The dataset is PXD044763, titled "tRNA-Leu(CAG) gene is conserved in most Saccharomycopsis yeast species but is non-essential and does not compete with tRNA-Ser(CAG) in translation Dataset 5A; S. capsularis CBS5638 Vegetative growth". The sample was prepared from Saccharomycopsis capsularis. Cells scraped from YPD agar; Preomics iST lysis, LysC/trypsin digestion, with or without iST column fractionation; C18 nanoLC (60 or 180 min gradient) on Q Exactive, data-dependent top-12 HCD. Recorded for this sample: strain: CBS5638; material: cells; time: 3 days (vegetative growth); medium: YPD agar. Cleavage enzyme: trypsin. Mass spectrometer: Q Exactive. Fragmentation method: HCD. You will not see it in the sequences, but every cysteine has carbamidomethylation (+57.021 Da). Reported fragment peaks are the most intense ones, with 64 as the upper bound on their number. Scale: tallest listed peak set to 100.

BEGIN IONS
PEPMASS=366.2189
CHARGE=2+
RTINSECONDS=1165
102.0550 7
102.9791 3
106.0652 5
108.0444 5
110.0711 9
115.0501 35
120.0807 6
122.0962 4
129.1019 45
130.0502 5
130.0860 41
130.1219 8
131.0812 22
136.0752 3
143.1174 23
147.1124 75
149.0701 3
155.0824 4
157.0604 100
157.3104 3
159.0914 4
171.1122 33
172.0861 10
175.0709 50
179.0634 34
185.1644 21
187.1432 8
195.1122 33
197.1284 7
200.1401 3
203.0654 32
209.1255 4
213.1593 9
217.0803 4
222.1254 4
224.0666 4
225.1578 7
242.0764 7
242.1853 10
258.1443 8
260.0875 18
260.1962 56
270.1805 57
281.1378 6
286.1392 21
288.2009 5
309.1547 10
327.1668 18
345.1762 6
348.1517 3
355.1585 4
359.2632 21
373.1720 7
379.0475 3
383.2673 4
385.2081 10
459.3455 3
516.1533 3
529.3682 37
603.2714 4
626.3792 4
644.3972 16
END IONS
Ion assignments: y_1+ +K at 147.1124; y_2+ +I at 260.1962; y_3+ +V at 359.2632; y_5+ +GI at 529.3682; y_6+ +D at 644.3972; b_2+ +SD at 203.0654; b_3+ +G at 260.0875; b_4+ +I at 373.1720; y_1-H2O+ at 129.1019; y_1-NH3+ at 130.0860; y_2-H2O+ at 242.1853; y_6-H2O+ at 626.3792; b_3-H2O+ at 242.0764; b_4-H2O+ at 355.1585; a_2+ at 175.0709; a_4+ at 345.1762; GIV internal at 270.1805; DGI internal at 286.1392; GIVI internal at 383.2673; DGIV internal at 385.2081
What it could be:
  SDGIVIK	95%
Modifications: none
Chemical formula: C32H58N8O11
Monoisotopic mass: 730.4225 Da
Backbone bonds with an ion: 6 of 6
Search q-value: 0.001
Order taken from the database: none